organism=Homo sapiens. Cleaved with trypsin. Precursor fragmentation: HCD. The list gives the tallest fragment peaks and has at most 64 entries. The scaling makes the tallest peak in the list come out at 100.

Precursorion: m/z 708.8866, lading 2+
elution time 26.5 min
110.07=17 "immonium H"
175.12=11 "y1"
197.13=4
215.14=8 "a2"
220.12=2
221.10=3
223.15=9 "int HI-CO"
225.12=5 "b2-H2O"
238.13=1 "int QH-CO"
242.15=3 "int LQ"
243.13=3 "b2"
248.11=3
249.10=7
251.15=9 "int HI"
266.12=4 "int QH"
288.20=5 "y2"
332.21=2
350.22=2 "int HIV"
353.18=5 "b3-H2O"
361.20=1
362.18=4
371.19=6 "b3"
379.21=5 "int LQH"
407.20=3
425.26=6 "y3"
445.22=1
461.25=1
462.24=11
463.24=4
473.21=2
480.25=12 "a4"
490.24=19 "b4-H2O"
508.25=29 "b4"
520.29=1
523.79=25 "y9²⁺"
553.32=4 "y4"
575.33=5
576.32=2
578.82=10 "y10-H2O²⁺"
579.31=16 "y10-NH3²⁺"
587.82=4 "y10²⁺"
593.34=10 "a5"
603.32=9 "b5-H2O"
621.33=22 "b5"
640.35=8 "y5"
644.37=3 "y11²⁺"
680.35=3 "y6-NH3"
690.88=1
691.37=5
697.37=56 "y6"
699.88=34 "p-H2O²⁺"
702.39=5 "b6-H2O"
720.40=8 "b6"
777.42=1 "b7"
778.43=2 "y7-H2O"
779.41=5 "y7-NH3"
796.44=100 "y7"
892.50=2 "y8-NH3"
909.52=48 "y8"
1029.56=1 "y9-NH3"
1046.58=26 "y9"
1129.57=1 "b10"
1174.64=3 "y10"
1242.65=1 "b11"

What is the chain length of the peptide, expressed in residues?
Peptide length = 12 residues.

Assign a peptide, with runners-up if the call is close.
ELQHIVGSQHIR - very strong

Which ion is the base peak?
Ion y7 is the peak at m/z 796.44: the last 7 residues (VGSQHIR), charge 1+.

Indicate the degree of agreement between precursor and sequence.
The mass error is -3.3 ppm, as the calculated m/z is 708.8889.

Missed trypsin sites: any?
The peptide contains none.